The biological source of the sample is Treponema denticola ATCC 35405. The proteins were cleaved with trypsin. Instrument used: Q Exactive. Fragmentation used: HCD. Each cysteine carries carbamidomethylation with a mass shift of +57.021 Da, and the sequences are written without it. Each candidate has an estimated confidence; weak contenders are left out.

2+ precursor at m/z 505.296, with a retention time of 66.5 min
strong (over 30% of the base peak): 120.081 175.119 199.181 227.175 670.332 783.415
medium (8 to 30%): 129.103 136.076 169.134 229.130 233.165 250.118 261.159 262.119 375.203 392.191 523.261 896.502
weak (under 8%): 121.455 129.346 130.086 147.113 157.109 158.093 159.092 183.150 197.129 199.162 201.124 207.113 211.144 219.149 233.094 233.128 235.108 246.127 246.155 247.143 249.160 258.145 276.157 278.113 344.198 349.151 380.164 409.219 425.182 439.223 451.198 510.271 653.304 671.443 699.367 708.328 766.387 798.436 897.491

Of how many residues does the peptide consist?
Number of residues: 8.

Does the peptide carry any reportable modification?
No, none.

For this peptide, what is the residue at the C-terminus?
It is arginine (R).

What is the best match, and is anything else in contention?
IIIFNYAR
Reliability: very high, 99%
Could also be: none in contention

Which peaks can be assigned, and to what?
175.12  y(1)
246.16  y(2)
409.22  y(3)
523.26  y(4)
670.33  y(5)
783.42  y(6)
896.50  y(7)
227.18  b(2)
157.11  y(1)-H2O
158.09  y(1)-NH3
229.13  y(2)-NH3
392.19  y(3)-NH3
653.30  y(5)-NH3
766.39  y(6)-NH3
199.18  a(2)
207.11  int. YA-CO
233.17  int. IF-CO
235.11  int. YA
250.12  int. NY-CO
261.16  int. IF
262.12  int. FN
278.11  int. NY
349.15  int. NYA
375.20  int. IFN
425.18  int. FNY
120.08  imm F
136.08  imm Y

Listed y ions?
y1, y2, y3, y4, y5, y6 and y7.

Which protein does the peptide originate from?
Tetratricopeptide repeat protein (TDE_1372, Q73MY4), residues 395 to 402.

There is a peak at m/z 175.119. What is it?
You are looking at y(1) at m/z 175.119, which corresponds to the last residue (R), charge 1+.

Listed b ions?
b2.